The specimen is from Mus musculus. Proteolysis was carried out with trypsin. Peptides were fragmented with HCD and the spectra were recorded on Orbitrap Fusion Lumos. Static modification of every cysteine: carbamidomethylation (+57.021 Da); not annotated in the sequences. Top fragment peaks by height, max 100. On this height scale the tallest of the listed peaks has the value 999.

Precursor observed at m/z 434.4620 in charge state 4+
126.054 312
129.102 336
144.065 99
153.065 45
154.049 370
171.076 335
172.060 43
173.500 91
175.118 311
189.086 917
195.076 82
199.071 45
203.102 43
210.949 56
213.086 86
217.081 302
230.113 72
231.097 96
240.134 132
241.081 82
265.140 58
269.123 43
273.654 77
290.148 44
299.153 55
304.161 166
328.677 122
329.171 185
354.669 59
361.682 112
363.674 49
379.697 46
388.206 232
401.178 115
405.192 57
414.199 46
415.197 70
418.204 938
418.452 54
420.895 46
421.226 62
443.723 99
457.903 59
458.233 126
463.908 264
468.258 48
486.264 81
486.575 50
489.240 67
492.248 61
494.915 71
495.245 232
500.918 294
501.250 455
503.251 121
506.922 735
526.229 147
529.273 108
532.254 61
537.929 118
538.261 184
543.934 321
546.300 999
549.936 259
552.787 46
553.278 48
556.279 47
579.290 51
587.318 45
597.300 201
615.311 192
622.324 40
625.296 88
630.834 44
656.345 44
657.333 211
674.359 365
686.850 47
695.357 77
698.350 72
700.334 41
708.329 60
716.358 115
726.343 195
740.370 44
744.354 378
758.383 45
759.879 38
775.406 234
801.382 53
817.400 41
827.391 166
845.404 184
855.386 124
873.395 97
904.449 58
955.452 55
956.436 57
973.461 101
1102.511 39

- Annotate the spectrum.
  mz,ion
175.118,y1
304.161,y2
418.204,y3
546.300,y4
273.654,y4^2
674.359,y5
775.406,y6
388.206,y6^2
904.449,y7
503.251,y8^2
552.787,y9^2
630.834,y10^2
420.895,y10^3
695.357,y11^2
463.908,y11^3
759.879,y12^2
506.922,y12^3
549.936,y13^3
217.081,b2
401.178,y3-NH3
529.273,y4-NH3
265.140,y4-NH3^2
656.345,y5-H2O
657.333,y5-NH3
328.677,y5-H2O^2
329.171,y5-NH3^2
758.383,y6-NH3
379.697,y6-NH3^2
443.723,y7-H2O^2
622.324,y10-NH3^2
686.850,y11-NH3^2
199.071,b2-H2O
189.086,a2
203.102,internal TE-CO
213.086,internal TE-H2O
230.113,internal TQ
231.097,internal TE
415.197,internal EER
486.264,internal ERVT
421.226,y10^3+i

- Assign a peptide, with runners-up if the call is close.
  {"SEEERVTETQKNER": "firm"}

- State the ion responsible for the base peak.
  The m/z 546.300 peak is y4, meaning the last 4 residues (KNER), charge 1+.

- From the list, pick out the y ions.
  y1, y2, y3, y4, y5, y6, y7, y8, y9, y10, y11, y12 and y13.

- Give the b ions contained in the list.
  b2.

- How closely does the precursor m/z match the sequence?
  From the calculated m/z, 434.4618, an error of +0.5 ppm follows.